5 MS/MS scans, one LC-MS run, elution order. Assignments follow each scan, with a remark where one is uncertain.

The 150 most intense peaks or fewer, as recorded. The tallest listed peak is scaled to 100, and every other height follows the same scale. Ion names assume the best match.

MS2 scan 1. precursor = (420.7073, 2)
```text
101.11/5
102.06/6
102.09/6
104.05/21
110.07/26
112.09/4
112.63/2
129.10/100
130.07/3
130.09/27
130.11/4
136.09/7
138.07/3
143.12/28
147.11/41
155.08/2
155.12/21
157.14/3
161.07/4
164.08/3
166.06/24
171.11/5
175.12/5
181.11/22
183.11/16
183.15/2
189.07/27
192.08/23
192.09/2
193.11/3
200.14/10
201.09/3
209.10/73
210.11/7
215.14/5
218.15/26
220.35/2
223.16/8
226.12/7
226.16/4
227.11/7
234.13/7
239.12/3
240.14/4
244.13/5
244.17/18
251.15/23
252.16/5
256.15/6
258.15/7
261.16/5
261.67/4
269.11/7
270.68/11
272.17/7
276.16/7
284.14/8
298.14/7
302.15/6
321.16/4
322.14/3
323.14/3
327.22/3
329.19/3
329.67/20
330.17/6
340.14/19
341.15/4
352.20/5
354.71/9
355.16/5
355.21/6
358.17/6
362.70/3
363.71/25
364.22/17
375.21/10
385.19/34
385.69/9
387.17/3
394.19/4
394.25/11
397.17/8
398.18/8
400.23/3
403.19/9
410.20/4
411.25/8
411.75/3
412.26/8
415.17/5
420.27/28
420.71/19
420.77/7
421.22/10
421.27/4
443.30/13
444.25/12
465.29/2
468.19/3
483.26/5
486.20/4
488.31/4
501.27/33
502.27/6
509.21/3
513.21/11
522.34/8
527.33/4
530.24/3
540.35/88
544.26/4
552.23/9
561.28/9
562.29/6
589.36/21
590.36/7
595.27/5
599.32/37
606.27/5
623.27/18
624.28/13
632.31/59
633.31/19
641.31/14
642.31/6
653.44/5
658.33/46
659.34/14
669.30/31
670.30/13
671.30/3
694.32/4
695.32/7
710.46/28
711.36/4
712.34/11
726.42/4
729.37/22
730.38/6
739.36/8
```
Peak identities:
- 129.10: y1-H2O
- 209.10: b2
- 632.31: y6
- 147.11: y1
- 385.19: y7 2+
- 501.27: y5
- 130.09: y1-NH3
- 218.15: y2
- 110.07: imm(H)
- 181.11: a2
- 104.05: imm(M)
- 420.71: prec 2+
- 633.31: y6 isotope
- 340.14: b3
- 623.27: b6
- 624.28: b6 isotope
- 444.25: y4
- 200.14: y2-H2O
- 385.69: y7 2+ isotope
- 397.17: b4
- 210.11: b2 isotope
- 298.14: int. PEA
- 502.27: y5 isotope
- 102.06: imm(E)
- 415.17: int. MGPE
- 355.16: int. GPEA
- 101.11: imm(K)
- 595.27: a6
- 483.26: y5-H2O
- 341.15: b3 isotope
- 130.11: y1-H2O isotope
- 322.14: b3-H2O
- 329.19: y3-H2O
ID: AHMGPEAK (confidence 0.99)
Mods: none
Calculated monoisotopic mass: 839.3960 Da
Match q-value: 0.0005
Source protein: Transcriptional regulator (DEACI_1937, A0A8S0WNG9)
Observed mass: 839.400 Da

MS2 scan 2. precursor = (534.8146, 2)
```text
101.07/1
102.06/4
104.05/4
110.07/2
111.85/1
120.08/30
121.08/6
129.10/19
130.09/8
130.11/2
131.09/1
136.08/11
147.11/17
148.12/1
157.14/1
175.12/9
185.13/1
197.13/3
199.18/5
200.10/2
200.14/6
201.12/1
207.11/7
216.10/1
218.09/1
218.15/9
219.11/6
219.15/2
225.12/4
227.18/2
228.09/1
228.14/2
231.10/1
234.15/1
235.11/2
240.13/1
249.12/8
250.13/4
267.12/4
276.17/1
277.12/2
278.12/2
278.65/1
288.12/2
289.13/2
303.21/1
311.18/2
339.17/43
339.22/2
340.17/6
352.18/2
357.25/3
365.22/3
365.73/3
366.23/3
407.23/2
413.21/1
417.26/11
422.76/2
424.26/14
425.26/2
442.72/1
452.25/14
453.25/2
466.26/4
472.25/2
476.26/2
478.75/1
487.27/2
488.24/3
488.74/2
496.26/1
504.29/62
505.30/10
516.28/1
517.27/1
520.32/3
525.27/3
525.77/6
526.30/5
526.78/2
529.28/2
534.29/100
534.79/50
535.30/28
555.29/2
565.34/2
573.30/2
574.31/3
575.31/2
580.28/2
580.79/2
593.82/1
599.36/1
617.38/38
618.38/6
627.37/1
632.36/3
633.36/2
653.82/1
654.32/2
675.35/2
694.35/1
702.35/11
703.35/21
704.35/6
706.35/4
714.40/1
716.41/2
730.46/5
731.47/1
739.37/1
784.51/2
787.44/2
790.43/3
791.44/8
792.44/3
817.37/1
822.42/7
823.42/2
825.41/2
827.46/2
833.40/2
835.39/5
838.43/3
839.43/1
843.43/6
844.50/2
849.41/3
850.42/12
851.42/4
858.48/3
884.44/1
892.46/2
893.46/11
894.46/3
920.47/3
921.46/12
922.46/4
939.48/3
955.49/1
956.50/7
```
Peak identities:
- 504.29: y5
- 339.17: b3
- 617.38: y6
- 424.26: a4
- 452.25: b4
- 417.26: y4
- 505.30: y5 isotope
- 175.12: y1
- 207.11: b2-H2O
- 618.38: y6 isotope
- 340.17: b3 isotope
- 730.46: y7
- 526.30: prec-NH3 2+
- 225.12: b2
- 102.06: imm(E)
- 197.13: a2
- 365.73: y7 2+
- 453.25: b4 isotope
- 425.26: a4 isotope
- 422.76: y8 2+
- 565.34: b5
- 311.18: a3
- 844.50: y8
- 731.47: y7 isotope
ID: [-18.0106]-ELNLISGGKR (confidence 0.75); or something else (confidence 0.25)
Observed mass: 1067.615 Da

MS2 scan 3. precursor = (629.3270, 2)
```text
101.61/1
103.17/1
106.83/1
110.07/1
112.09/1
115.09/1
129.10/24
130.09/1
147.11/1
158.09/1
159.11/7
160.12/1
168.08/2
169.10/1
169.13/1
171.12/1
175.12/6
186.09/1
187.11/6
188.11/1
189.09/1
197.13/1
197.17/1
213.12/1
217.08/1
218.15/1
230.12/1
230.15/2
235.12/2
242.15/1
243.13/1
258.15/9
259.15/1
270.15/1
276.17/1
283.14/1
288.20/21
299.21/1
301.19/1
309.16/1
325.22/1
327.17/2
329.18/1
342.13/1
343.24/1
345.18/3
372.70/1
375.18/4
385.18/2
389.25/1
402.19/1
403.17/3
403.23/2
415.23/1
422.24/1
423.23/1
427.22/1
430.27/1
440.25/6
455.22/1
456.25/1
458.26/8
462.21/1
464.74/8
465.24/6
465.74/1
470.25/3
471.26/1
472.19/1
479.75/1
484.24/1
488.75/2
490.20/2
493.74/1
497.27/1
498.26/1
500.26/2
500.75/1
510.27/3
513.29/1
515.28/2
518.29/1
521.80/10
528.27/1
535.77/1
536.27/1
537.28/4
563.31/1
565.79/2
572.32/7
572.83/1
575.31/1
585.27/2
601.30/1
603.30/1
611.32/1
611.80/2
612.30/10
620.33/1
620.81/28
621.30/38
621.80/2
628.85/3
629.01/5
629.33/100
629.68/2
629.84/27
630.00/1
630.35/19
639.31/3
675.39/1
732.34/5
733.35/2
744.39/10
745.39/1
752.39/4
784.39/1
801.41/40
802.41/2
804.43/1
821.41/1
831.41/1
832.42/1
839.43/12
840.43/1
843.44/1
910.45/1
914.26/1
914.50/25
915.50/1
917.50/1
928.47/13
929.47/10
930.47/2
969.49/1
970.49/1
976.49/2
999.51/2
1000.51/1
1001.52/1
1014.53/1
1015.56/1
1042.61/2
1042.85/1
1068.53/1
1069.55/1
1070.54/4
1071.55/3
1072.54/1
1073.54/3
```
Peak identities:
- 928.47: y8
- 929.47: y8 isotope
- 258.15: b3
- 464.74: y8 2+
- 159.11: a2
- 187.11: b2
- 465.24: y8 2+ isotope
- 175.12: y1
- 732.34: y6
- 1070.54: y10
- 470.25: y4
- 1071.55: y10 isotope
- 230.15: a3
- 500.26: y9 2+
- 930.47: y8 2nd isotope
- 585.27: y5
- 733.35: y6 isotope
- 999.51: y9
- 110.07: imm(H)
- 536.27: y10 2+ isotope
- 1000.51: y9 isotope
- 500.75: y9 2+ isotope
- 831.41: y7
- 329.18: b4
- 301.19: a4
- 158.09: y1-NH3
- 465.74: y8 2+ 2nd isotope
- 832.42: y7 isotope
- 910.45: y8-H2O
- 535.77: y10 2+
- 112.09: imm(R-NH3)
- 188.11: b2 isotope
- 1001.52: y9 2nd isotope
- 160.12: a2 isotope
- 169.10: b2-H2O
ID: SVAAPVFDHTGR picked at isotope +1 (confidence 0.99)
Mods: none
Calculated monoisotopic mass: 1255.6309 Da
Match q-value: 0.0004
Source protein: Glycerol operon regulatory protein (DEACI_1404, A0A8S0XBC8)
Observed mass: 1256.639 Da (M+1 peak)

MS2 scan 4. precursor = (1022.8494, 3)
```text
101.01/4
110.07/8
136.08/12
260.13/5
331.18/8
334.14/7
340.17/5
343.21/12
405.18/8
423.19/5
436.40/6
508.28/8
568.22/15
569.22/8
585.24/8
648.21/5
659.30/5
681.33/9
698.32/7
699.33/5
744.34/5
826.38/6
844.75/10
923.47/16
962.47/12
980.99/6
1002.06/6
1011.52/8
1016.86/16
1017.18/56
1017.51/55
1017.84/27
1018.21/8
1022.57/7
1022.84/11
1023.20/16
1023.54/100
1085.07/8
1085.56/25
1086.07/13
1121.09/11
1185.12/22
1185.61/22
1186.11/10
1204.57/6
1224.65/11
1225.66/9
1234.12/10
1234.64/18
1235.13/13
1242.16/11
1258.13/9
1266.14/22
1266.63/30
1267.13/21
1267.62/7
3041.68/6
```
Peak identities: no ion series assigned
ID: unknown
Observed mass: 3065.526 Da

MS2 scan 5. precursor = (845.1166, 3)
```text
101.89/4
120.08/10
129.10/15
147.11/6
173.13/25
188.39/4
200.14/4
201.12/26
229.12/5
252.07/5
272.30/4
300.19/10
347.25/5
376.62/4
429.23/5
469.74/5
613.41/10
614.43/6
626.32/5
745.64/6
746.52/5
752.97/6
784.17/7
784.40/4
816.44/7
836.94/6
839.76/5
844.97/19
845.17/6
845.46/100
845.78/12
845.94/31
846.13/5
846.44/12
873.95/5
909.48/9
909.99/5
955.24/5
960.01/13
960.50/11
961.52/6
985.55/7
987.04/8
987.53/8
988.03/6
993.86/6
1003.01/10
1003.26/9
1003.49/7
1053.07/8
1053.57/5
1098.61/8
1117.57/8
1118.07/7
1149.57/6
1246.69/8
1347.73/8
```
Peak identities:
- 201.12: b2
- 173.13: a2
- 129.10: y1-H2O
- 960.01: y18 2+
- 300.19: b3
- 120.08: imm(F)
- 613.41: y6
- 909.48: y17 2+
- 1117.57: y21 2+
- 1053.07: y20 2+
- 1246.69: y11
- 1347.73: y12
- 816.44: y15 2+
- 1118.07: y21 2+ isotope
- 147.11: y1
- 1053.57: y20 2+ isotope
- 429.23: b4
- 909.99: y17 2+ isotope
- 873.95: y16 2+
ID: SIVESVTADGLNTFLEEN[+0.9840]PAVAKK (confidence 0.45); or SIVESVTADGLN[+0.9840]TFLEENPAVAKK (confidence 0.10); or something else (confidence 0.45)
The peaks do not settle the modification site.
Observed mass: 2532.328 Da

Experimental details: The sample was sourced from Acididesulfobacillus acetoxydans. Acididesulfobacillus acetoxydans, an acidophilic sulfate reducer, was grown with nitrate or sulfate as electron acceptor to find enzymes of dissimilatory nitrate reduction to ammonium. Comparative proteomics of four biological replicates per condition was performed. Experimental condition: strain: DSM 29876; material: cells; medium: anoxic basal medium with glycerol and yeast extract; time: mid-exponential phase; treatment: nitrate as electron acceptor (20 mM nitrate). Proteins were subjected to digestion with trypsin. The fragmentation method was HCD, and the measurements were made on Orbitrap Exploris 480.